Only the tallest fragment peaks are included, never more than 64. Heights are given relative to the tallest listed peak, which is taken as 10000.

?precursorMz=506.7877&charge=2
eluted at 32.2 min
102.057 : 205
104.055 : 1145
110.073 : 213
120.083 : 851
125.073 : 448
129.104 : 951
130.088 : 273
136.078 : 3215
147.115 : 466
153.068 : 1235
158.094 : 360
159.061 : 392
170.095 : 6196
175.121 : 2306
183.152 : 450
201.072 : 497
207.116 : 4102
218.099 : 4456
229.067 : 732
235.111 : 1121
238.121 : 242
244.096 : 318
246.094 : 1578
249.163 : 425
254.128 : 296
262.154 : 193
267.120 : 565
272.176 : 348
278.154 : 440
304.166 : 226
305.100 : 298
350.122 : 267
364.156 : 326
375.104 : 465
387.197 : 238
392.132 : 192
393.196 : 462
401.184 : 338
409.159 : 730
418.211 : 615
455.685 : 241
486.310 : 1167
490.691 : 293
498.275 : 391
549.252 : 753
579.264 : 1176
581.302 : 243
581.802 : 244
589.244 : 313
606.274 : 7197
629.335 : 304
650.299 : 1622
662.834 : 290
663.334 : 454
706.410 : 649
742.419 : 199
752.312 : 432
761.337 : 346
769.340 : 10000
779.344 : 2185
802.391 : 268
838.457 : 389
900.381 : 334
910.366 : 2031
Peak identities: 175.12 (y(1)), 498.28 (parent-17^2), 838.46 (b(7)), 158.09 (y(1)-17), 629.34 (y(5)), 254.13 (b(2)-17), 742.42 (y(6))
What it could be: {"NRIPELDR": "strong"}
Modifications: none
Elemental formula: C42H73N15O14
Monoisotopic mass: 1011.5461 Da
Precursor mass error: +14.5 ppm
Share of listed intensity explained: 6%
Measured neutral mass: 1011.561 Da

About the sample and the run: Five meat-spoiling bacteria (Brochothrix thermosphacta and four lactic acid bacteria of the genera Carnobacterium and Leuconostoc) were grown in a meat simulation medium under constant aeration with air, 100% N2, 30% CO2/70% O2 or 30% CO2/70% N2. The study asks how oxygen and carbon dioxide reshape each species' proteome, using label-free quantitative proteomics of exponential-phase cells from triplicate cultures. Experimental condition: material: bacterial cells; medium: meat simulation medium; time: exponential growth phase. Digestion: trypsin. MS/MS on Q Exactive HF-X, fragmentation by HCD.